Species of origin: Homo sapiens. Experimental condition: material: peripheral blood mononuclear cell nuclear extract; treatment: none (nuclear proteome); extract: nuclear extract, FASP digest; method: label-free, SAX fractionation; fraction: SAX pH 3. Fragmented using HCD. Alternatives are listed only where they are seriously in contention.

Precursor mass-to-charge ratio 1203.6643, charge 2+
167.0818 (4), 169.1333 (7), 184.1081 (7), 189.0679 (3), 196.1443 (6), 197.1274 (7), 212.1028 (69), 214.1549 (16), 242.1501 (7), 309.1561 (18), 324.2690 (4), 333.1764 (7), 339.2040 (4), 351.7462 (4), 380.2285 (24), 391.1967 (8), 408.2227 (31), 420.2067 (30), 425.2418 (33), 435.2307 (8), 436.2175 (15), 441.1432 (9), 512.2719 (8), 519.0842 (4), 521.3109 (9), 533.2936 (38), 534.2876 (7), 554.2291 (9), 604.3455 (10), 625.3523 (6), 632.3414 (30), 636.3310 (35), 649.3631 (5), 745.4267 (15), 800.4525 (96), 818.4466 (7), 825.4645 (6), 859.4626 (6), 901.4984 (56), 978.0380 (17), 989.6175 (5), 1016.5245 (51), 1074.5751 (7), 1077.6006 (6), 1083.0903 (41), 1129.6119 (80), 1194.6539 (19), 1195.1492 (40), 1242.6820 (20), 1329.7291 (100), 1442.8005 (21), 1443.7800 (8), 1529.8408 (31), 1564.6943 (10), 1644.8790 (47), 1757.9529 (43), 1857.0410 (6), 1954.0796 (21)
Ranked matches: {"QLPNPVLDSISIIDTPGILSGEK": "near certain, 99%"}
Molecular formula: C107H180N26O36
Explained intensity: 86%
From protein: EH domain-containing protein 1 (EHD1, Q9H4M9)
Species: Homo sapiens
Measured neutral mass: 2405.314 Da
Peak labels:
y3 +GEK: 333.1764
y4 +S: 420.2067
y5 +L: 533.2936
y8 +PGI: 800.4525
y9 +T: 901.4984
y10 +D: 1016.5245
y11 +I: 1129.6119
y12 +I: 1242.6820
y13 +S: 1329.7291
y14 +I: 1442.8005
y15 +S: 1529.8408
y16 +D: 1644.8790
y17 +L: 1757.9529
y18 +V: 1857.0410
y19 +P: 1954.0796
y21 2+ +PN: 1083.0903
b2 +QL: 242.1501
b3 +P: 339.2040
b6 +NPV: 649.3631
b10: 1077.6006
y21-NH3 2+: 1074.5751
b4-H2O: 435.2307
b4-NH3: 436.2175
b6-NH3: 632.3414
b7-NH3: 745.4267
b8-H2O: 859.4626
a2: 214.1549
precursor-H2O 2+: 1194.6539
precursor-NH3 2+: 1195.1492
int PV-CO: 169.1333
int PN-CO: 184.1081
int PV: 197.1274
int PN: 212.1028
int PNP: 309.1561
int PNPV: 408.2227
int PVLD: 425.2418
int PVLDS: 512.2719
int PNPVL: 521.3109
int PVLDSI: 625.3523